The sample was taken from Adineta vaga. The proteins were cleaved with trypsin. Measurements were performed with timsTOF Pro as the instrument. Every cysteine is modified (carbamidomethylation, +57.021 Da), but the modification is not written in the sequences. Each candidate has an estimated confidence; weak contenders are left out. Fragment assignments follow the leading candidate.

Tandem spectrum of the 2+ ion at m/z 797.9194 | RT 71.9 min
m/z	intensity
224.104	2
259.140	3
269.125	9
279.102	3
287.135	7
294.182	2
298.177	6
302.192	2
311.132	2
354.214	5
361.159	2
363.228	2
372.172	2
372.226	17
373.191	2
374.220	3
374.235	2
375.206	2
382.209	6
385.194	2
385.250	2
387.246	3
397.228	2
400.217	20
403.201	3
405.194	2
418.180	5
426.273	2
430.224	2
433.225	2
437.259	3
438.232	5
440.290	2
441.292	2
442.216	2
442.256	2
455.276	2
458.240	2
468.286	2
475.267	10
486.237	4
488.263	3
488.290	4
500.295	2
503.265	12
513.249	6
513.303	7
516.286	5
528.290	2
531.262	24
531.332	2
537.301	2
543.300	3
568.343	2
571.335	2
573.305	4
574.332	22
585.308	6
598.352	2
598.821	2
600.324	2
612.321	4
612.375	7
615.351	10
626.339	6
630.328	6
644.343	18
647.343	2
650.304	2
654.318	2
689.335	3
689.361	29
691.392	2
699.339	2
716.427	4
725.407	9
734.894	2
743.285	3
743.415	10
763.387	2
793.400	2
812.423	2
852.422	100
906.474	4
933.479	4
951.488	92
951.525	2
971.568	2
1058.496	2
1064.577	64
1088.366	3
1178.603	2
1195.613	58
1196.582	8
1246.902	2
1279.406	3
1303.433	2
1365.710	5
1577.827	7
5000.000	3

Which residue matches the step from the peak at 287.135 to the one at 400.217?
Subtraction gives 113.082, which matches the residue mass of leucine or isoleucine (L/I) (113.084).

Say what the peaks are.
{"374.22": "y3 +QAR", "475.27": "y4 +T", "574.33": "y5 +V", "689.36": "y6 +D", "852.42": "y7 +Y", "951.49": "y8 +V", "1064.58": "y9 +L", "1195.61": "y10 +M", "1365.71": "y12 +GI", "287.14": "b4", "400.22": "b5 +I", "531.26": "b6 +M", "644.34": "b7 +L", "743.42": "b8 +V", "906.47": "b9 +Y", "458.24": "y4-NH3", "933.48": "y8-H2O", "1178.60": "y10-NH3", "269.13": "b4-H2O", "382.21": "b5-H2O", "513.25": "b6-H2O", "626.34": "b7-H2O", "725.41": "b8-H2O", "259.14": "a4", "372.23": "a5", "503.27": "a6", "403.20": "int TGIM"}

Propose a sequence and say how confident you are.
- GATGIMLVYDVTQAR, probability 0.99

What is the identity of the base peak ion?
The peak at m/z 852.422 comes from y7, that is, the last 7 residues (YDVTQAR), charge 1+.

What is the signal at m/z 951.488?
That's y8 at m/z 951.488, in other words the last 8 residues (VYDVTQAR), charge 1+.